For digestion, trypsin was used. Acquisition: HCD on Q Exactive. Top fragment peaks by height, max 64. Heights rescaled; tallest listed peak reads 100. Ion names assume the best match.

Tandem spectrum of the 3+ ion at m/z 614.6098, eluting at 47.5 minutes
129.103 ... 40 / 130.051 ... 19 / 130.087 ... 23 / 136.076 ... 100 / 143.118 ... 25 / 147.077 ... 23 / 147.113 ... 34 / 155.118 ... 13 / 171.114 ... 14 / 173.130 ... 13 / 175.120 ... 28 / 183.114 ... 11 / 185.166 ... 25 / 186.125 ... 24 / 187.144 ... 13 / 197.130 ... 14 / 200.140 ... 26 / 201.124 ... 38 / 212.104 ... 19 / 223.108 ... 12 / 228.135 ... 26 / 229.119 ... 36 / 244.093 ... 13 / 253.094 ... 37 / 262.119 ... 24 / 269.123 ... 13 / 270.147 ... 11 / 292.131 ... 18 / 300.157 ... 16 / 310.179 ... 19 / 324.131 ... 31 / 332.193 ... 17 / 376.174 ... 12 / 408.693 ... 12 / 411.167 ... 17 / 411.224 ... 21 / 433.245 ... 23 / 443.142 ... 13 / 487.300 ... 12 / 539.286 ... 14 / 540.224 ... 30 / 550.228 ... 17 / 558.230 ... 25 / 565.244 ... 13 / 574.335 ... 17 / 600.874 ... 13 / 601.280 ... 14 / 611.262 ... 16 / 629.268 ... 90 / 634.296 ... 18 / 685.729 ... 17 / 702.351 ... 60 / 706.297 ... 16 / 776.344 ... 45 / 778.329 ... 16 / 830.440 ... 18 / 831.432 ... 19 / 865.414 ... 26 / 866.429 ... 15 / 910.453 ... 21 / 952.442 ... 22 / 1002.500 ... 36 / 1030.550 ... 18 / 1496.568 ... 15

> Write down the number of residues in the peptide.
Peptide length = 15 residues.

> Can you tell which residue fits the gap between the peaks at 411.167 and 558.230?
The gap comes to 147.063. The residue that fits is phenylalanine (F), residue mass 147.068.

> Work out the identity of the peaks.
- 147.113: y1
- 310.179: y2
- 411.224: y3
- 539.286: y4
- 270.147: y4²⁺
- 702.351: y5
- 865.414: y6
- 952.442: y7
- 253.094: b2
- 324.131: b3
- 411.167: b4
- 558.230: b5
- 629.268: b6
- 776.344: b7
- 129.103: y1-H2O
- 130.087: y1-NH3
- 147.077: y2-NH3²⁺
- 634.296: y10-NH3²⁺
- 540.224: b5-H2O
- 611.262: b6-H2O
- 601.280: a6
- 262.119: internal FN
- 292.131: internal YQ
- 136.076: imm(Y)

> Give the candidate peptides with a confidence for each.
- DHASFAFNSYYQTYK - 0.99

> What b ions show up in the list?
b2, b3, b4, b5, b6 and b7.

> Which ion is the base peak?
The peak at m/z 136.076 is imm(Y): the immonium ion of tyrosine.

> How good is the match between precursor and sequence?
Computed m/z 614.6092, giving +1.0 ppm error.

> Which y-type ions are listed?
y1, y2, y3, y4, y5, y6 and y7.